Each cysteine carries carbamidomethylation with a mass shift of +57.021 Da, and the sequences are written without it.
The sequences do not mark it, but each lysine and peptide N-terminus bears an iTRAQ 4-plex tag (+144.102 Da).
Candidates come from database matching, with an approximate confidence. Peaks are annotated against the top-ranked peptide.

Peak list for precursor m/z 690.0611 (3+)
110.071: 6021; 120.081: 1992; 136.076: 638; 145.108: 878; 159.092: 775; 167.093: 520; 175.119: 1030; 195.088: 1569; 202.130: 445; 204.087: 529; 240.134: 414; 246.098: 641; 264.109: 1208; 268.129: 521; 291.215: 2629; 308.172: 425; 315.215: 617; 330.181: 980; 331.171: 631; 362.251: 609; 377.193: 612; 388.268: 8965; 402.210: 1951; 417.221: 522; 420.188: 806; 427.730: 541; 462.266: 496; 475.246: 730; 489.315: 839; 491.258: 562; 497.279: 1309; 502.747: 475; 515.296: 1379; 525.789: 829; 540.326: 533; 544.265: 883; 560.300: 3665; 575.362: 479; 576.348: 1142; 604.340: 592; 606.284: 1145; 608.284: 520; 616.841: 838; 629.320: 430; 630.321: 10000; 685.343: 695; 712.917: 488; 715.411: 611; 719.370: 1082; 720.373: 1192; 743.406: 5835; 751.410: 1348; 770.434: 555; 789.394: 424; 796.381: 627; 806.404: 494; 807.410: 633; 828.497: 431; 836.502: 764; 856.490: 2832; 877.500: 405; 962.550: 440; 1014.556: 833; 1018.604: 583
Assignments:
ion	m/z
y1	291.215
y2	388.268
y3	489.315
y4	576.348
y6	836.502
y8	1018.604
b1	202.130
b2	331.171
b3	402.210
b4	515.296
b5	630.321
b6	743.406
b7	856.490
b8²⁺	497.279
b9²⁺	525.789
b10²⁺	560.300
b11²⁺	616.841
a6	715.411
a7	828.497
HG-CO internal	167.093
HG internal	195.088
GS(-h2o)L internal	240.134
HGS(-h2o)-H2O internal	246.098
HGS(-h2o) internal	264.109
LHG internal	308.172
S(-h2o)LF internal	330.181
LHGS(-h2o) internal	377.193
imm H	110.071
imm F	120.081
cleaved tag	145.108
Matches:
- GEALDLLHGS(-h2o)LFLSTPK (fairly confident)
Calculated monoisotopic mass: 2067.1608 Da | Error: +0.3 ppm | Backbone bonds with an ion: 15 of 16 | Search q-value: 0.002 | Protein match: L-lactate dehydrogenase C chain (Ldhc, P00342) | Position in protein: 60-76 | Taxon: Mus musculus

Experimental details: The sample was obtained from Mus musculus. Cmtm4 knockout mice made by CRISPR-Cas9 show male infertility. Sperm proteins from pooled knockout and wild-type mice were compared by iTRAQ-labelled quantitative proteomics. Sample details: material: sperm; itraq mix: Cmtm4 knockout and wild type. Enzyme used for proteolysis: trypsin. The data come from Q Exactive.